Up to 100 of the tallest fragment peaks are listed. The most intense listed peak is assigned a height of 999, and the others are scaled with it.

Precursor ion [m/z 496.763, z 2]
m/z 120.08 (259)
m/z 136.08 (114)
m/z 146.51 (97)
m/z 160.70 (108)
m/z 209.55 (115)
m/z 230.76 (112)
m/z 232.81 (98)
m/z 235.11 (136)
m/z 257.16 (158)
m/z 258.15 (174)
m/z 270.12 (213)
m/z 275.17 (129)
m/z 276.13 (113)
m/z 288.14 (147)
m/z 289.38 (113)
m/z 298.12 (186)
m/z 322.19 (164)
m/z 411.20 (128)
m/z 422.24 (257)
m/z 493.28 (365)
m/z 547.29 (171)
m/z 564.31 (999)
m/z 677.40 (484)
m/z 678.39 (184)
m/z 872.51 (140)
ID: EWIAAFQK [99%]
Molecular formula: C48H69N11O12
Intensity explained: 69%
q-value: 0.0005
Peak annotations:
564.31,y(5)
677.40,y(6)
493.28,y(4)
120.08,F immonium
422.24,y(3)
298.12,b(2)-H2O
258.15,y(2)-NH3
547.29,y(5)-NH3
257.16,y(2)-H2O
288.14,a(2)
275.17,y(2)
411.20,b(3)-H2O
276.13,internal-FQ

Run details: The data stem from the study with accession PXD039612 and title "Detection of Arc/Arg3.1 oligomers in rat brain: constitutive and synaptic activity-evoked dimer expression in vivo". Species sampled: Rattus norvegicus. The peptides result from digestion with trypsin. Setup: Orbitrap Exploris 480, HCD.